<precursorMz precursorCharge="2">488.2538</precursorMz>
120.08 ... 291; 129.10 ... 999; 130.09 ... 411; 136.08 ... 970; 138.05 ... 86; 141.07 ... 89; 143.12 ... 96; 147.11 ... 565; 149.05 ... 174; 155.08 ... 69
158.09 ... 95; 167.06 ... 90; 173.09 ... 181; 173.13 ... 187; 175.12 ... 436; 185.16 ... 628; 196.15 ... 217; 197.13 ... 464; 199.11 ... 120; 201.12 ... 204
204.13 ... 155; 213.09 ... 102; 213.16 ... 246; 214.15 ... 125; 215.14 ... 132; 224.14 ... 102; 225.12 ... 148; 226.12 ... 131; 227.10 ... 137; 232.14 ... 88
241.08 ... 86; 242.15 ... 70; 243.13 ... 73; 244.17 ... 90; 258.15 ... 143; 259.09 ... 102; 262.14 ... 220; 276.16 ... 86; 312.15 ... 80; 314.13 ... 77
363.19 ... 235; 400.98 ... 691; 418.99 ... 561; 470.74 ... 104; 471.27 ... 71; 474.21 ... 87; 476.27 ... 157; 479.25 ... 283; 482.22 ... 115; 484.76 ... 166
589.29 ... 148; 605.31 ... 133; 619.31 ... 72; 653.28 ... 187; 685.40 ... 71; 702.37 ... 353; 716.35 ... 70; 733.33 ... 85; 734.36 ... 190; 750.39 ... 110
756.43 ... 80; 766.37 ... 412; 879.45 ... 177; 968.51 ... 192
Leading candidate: QLEELTDK (confidence 0.99)
Mods: none
Error: +1.0 ppm
Matched intensity: 27%
Bonds covered: 6 of 7
Neutral mass: 974.493 Da
Stretches of unproven order: Q1-L2
Fragment ions:
120.08 ... 291 (none); 129.10 ... 999 (y1-H2O); 130.09 ... 411 (y1-NH3); 136.08 ... 970 (none); 138.05 ... 86 (none); 141.07 ... 89 (none); 143.12 ... 96 (none); 147.11 ... 565 (y1); 149.05 ... 174 (none); 155.08 ... 69 (none)
158.09 ... 95 (none); 167.06 ... 90 (none); 173.09 ... 181 (none); 173.13 ... 187 (none); 175.12 ... 436 (none); 185.16 ... 628 (none); 196.15 ... 217 (none); 197.13 ... 464 (none); 199.11 ... 120 (none); 201.12 ... 204 (none)
204.13 ... 155 (none); 213.09 ... 102 (none); 213.16 ... 246 (none); 214.15 ... 125 (a2); 215.14 ... 132 (none); 224.14 ... 102 (b2-H2O); 225.12 ... 148 (b2-NH3); 226.12 ... 131 (none); 227.10 ... 137 (none); 232.14 ... 88 (none)
241.08 ... 86 (none); 242.15 ... 70 (b2); 243.13 ... 73 (none); 244.17 ... 90 (none); 258.15 ... 143 (none); 259.09 ... 102 (none); 262.14 ... 220 (y2); 276.16 ... 86 (none); 312.15 ... 80 (none); 314.13 ... 77 (none)
363.19 ... 235 (y3); 400.98 ... 691 (none); 418.99 ... 561 (none); 470.74 ... 104 (none); 471.27 ... 71 (none); 474.21 ... 87 (none); 476.27 ... 157 (y4); 479.25 ... 283 (precursor-H2O 2+); 482.22 ... 115 (none); 484.76 ... 166 (none)
589.29 ... 148 (none); 605.31 ... 133 (y5); 619.31 ... 72 (none); 653.28 ... 187 (none); 685.40 ... 71 (none); 702.37 ... 353 (none); 716.35 ... 70 (y6-H2O); 733.33 ... 85 (none); 734.36 ... 190 (y6); 750.39 ... 110 (none)
756.43 ... 80 (none); 766.37 ... 412 (none); 879.45 ... 177 (none); 968.51 ... 192 (none)

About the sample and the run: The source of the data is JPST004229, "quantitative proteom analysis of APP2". Species of origin: Arabidopsis thaliana. Proteolysis was carried out with trypsin. Fragmentation by HCD; spectra measured on Orbitrap Exploris 480.